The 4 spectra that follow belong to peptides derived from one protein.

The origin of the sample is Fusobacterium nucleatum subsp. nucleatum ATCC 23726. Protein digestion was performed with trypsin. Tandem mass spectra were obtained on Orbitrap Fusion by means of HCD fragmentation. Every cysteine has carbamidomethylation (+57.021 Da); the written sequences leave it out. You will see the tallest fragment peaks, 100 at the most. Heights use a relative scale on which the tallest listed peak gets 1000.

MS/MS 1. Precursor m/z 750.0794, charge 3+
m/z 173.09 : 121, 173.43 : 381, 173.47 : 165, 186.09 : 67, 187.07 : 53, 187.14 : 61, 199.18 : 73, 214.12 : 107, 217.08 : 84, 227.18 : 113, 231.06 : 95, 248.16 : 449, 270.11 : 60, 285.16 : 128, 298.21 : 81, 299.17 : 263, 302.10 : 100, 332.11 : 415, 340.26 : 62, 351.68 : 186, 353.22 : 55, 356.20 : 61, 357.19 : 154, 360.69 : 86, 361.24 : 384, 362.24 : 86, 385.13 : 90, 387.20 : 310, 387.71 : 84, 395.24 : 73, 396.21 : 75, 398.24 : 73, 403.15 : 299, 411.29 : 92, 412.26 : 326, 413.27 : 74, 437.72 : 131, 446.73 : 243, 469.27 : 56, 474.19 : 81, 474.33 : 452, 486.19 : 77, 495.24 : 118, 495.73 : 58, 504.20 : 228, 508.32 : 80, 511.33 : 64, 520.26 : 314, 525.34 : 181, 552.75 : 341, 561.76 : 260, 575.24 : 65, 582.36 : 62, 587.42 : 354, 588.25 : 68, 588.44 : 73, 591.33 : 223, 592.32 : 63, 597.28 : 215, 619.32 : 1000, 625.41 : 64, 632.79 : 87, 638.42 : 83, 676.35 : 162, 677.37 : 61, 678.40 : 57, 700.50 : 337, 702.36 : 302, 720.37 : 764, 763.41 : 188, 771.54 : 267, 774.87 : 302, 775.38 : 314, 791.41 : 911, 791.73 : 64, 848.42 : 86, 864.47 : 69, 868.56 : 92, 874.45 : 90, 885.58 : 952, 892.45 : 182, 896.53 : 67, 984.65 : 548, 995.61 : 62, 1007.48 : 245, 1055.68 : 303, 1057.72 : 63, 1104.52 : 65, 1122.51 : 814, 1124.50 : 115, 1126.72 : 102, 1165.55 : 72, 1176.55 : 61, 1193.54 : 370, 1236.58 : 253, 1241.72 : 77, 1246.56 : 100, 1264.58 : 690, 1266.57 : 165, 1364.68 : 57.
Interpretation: RAEYVTATDDAAVNALLLLTK, firm
Fragment annotation:
b5: 619.32
y8: 885.58
b7: 791.41
b10: 1122.51
b6: 720.37
b12: 1264.58
y9: 984.65
y4: 474.33
y2: 248.16
internal TDD: 332.11
y3: 361.24
b11: 1193.54
y5: 587.42
b10-H2O++: 552.75
y6: 700.50
internal NALL: 412.26
b4: 520.26
b15++ isotope: 775.38
b7-H2O++: 387.20
y10: 1055.68
b15++: 774.87
b6-H2O: 702.36
internal ATDD: 403.15
y7: 771.54
internal NAL: 299.17
b10++: 561.76
b9: 1007.48
b8++: 446.73
a5: 591.33
b11++: 597.28
a7: 763.41
b6-H2O++: 351.68
b8: 892.45
b3: 357.19
b8-H2O++: 437.72
internal AVN: 285.16
internal TA: 173.09
b9-H2O++: 495.24
internal LL: 227.18
internal VN: 214.12
y11: 1126.72
b12-H2O: 1246.56
internal DDA: 302.10
internal DD: 231.06
internal ALLL: 411.29
y8-NH3: 868.56
b8-H2O: 874.45
b12++: 632.79
b6++: 360.69
internal TD: 217.08
internal ALL: 298.21
b7++: 396.21
internal LL-CO: 199.18
internal VNAL: 398.24
a11: 1165.55
internal NA: 186.09
internal LLL: 340.26
internal AAVN: 356.20
b9-NH3++: 495.73
internal DA: 187.07

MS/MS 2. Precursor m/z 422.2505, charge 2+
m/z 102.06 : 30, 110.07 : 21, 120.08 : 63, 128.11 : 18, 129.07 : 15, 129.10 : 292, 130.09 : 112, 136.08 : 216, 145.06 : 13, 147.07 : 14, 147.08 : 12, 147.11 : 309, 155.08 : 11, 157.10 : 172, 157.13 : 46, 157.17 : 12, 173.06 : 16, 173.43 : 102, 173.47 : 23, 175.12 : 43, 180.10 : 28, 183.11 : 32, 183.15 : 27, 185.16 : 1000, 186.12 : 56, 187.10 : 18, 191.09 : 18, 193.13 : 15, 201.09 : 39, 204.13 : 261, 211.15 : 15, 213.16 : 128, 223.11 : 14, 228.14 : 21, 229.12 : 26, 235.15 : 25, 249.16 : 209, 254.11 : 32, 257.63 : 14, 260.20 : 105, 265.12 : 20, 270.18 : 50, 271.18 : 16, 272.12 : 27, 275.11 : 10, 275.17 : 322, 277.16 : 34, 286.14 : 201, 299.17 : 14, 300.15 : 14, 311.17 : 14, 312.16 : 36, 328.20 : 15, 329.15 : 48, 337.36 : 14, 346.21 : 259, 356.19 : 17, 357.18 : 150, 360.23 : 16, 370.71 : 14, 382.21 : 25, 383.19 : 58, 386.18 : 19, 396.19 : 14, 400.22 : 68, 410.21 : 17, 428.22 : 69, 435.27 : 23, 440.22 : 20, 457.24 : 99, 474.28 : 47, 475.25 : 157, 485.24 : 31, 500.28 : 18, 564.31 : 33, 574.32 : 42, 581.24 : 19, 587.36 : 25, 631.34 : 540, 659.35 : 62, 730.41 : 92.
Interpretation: LVGVEAAGK, firm
Fragment annotation:
a2: 185.16
y7: 631.34
y3: 275.17
y1: 147.11
y1-H2O: 129.10
y2: 204.13
y4: 346.21
internal GVE: 286.14
internal VG: 157.10
y5: 475.25
internal GVEA: 357.18
b2: 213.16
y1-NH3: 130.09
y5-H2O: 457.24
y8: 730.41
y2-H2O: 186.12
b3: 270.18
y6: 574.32
internal EA: 201.09
imm(E): 102.06
y5-H2O++: 229.12
y2-NH3: 187.10
y4-H2O: 328.20
internal AG: 129.07
internal VEA: 300.15

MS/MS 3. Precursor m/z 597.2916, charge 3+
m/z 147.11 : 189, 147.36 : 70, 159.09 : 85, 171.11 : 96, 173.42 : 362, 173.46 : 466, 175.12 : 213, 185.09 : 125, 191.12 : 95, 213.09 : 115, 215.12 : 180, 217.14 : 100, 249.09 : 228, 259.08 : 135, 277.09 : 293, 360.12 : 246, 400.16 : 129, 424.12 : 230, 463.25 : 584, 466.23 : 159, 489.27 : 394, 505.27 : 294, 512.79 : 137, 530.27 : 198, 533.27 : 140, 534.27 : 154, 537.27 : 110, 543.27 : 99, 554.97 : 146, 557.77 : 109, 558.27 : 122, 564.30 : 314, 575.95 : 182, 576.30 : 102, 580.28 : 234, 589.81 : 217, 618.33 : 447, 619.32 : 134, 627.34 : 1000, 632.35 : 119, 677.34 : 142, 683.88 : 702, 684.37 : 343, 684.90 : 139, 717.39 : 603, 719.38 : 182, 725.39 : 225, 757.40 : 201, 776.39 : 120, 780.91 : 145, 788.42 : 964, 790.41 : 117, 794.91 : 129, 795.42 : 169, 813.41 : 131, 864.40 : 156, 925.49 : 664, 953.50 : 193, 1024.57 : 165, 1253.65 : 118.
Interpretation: M(ox)EM(ox)LGATVHAVEKGER, firm
Fragment annotation:
y12++: 627.34
y7: 788.42
y13++: 683.88
y8: 925.49
y6: 717.39
y8++: 463.25
y5: 618.33
y4: 489.27
b2: 277.09
b3-CH4SO: 360.12
b3: 424.12
a2: 249.09
y11-H2O++: 589.81
y1: 175.12
y14++: 757.40
y9: 1024.57
y9++: 512.79
b2-H2O: 259.08
y15-NH3++: 813.41
y12: 1253.65
b2-CH4SO: 213.09
internal LG: 171.11

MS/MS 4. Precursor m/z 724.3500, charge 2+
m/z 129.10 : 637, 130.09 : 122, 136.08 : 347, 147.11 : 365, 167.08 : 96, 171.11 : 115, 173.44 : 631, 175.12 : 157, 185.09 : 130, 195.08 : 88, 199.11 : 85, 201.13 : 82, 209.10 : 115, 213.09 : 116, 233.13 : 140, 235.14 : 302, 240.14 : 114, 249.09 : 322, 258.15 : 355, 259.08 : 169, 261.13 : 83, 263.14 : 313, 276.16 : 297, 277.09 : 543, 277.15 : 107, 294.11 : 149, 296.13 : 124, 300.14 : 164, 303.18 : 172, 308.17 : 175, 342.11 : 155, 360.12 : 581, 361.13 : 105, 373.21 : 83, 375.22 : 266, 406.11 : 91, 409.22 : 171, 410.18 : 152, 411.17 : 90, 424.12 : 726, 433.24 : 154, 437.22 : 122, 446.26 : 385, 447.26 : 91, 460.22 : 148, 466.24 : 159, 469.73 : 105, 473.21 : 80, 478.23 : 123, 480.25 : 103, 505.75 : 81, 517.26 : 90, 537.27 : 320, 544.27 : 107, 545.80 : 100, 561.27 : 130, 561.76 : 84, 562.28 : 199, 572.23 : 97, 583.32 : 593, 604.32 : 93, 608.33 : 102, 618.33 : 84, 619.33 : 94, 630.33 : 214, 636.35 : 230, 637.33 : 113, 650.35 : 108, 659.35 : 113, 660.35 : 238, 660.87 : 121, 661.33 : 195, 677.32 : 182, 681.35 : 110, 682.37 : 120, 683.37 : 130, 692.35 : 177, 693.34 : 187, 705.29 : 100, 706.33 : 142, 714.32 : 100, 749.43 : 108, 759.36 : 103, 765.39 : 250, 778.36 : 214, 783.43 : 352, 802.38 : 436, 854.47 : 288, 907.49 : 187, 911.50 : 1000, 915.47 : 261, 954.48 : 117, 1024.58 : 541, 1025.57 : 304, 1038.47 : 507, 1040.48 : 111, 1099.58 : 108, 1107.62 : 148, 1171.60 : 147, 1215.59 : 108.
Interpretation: M(ox)EM(ox)LGATVHAVEK, firm
Fragment annotation:
y9: 911.50
b3: 424.12
y1-H2O: 129.10
y5: 583.32
b3-CH4SO: 360.12
b2: 277.09
y10: 1024.58
y4: 446.26
y1: 147.11
y2-H2O: 258.15
y7: 783.43
a2: 249.09
y2: 276.16
y8: 854.47
y3: 375.22
precursor-CH4SO++: 692.35
internal VHA: 308.17
internal ATVH: 409.22
b2-H2O: 259.08
y11-CH4SO: 1107.62
internal HAVE: 437.22
y1-NH3: 130.09
b2-CH4SO: 213.09
b3-H2O: 406.11
Another precursor seems to contribute: YVM(ox)PYTDETGQK (2+), giving b2 263.14, b3 410.18, y4 433.24, y5 562.28, y7 778.36, y9 1038.47

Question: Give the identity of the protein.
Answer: Tryptophan synthase beta chain (trpB, D5R9Y6).

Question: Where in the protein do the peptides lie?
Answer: MEMLGATVHAVEK (174-186), MEMLGATVHAVEKGER (174-189), LVGVEAAGK (277-285), RAEYVTATDDAAVNALLLLTK (346-366).

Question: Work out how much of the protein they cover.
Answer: 11% of the protein: 46 of 419 residues.